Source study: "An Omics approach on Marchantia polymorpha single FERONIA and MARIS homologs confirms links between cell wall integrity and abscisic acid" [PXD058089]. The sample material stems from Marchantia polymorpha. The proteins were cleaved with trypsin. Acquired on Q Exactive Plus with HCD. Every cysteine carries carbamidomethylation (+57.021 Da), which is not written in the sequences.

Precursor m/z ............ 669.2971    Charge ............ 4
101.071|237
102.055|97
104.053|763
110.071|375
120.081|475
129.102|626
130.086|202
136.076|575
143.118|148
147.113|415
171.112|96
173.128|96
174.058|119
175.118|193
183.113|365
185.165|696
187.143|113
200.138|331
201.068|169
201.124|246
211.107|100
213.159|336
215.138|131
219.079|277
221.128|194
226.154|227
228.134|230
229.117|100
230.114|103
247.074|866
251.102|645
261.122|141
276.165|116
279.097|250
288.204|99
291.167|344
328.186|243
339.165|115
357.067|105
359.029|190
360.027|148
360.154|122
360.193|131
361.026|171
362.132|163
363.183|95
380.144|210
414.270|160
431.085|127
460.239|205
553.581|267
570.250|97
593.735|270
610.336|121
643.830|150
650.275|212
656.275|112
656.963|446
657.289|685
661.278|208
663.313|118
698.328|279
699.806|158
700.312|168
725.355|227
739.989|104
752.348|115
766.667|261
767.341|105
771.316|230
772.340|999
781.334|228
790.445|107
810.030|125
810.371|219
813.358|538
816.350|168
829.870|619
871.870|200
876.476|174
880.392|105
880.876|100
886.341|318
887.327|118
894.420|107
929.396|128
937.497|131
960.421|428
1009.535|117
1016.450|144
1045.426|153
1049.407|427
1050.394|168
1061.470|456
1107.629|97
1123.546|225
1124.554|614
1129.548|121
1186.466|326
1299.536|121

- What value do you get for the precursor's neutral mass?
  2673.159 Da. Working: subtract the proton mass 1.00728 from the m/z, then multiply by 4.

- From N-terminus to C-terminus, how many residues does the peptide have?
  23 residues.

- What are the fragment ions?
  772.340 y20^3+, 247.074 b2, 104.053 Imm-M, 129.102 y1-H2O, 829.870 y14^2+, 136.076 Imm-Y, 1049.407 y9, 147.113 y1, 110.071 Imm-H, 291.167 y3, 1186.466 y10, 886.341 y8, 219.079 a2, 593.735 y10^2+, 553.581 y14^3+, 771.316 y7, 781.334 y13^2+, 810.371 y21^3+ isotope, 650.275 y11^2+, 130.086 y1-NH3, 700.312 y12^2+ isotope, 699.806 y12^2+, 1045.426 y18^2+, 1016.450 b9, 360.193 int. PYV, 929.396 b8, 810.030 y21^3+, 360.154 b3, 610.336 int. PYVLH, 1299.536 y11, 739.989 y19^3+, 570.250 int. PKDDN

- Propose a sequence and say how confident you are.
  - MDIPKDDNSPYVLHYN[+0.9840]DYSDGSK	99%